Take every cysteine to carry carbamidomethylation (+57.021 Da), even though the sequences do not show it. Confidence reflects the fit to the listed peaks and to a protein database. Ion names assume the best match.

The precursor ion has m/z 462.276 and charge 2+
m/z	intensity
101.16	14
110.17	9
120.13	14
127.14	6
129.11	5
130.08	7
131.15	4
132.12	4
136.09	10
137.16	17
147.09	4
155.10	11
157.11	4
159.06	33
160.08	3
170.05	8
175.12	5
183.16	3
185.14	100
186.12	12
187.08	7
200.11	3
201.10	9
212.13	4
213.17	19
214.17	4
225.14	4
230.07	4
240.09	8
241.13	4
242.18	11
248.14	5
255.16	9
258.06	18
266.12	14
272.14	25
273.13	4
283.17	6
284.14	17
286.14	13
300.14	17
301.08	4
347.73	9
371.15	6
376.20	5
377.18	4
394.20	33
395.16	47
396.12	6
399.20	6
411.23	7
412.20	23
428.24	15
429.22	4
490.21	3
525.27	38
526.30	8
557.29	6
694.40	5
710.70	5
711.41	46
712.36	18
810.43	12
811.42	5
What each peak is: y1 +K(+8.01) 155.10, y2 +E 284.14, y3 +Q 412.20, y4 +L 525.27, y5 +W 711.41, y6 +V 810.43, b2 +IV 213.17, b3 +W 399.20, y1-H2O 137.16, y2-H2O 266.12, y3-H2O 394.20, y3-NH3 395.16, y5-NH3 694.40, a2 185.14, a3 371.15, immonium W 159.06, y3-NH3 iso1 396.12, y4 iso1 526.30, y5 iso1 712.36, y6 iso1 811.42
Match: IVWLQEK(+8.01)
Estimated confidence: firm
PTMs: a heavy SILAC label on K7 | Calculated mass: 922.5368 Da | Matched intensity: 59% | Backbone bonds with an ion: 6 of 6 | Protein: Thimet oligopeptidase (THOP1, P52888) | Residues: 122-128 | Neutral mass: 922.537 Da | Residues the ladder does not order: none

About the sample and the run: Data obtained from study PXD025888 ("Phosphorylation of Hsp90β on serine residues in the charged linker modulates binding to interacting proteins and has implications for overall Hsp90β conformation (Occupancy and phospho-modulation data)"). Taxonomy: Homo sapiens. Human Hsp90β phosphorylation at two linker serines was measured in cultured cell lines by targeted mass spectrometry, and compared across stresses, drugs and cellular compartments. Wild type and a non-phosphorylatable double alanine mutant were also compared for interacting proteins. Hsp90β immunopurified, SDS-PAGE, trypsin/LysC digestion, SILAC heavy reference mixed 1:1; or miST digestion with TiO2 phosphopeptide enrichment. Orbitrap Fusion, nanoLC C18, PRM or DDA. Run on Orbitrap Fusion. The fragment scans are low resolution (about ±0.5 m/z).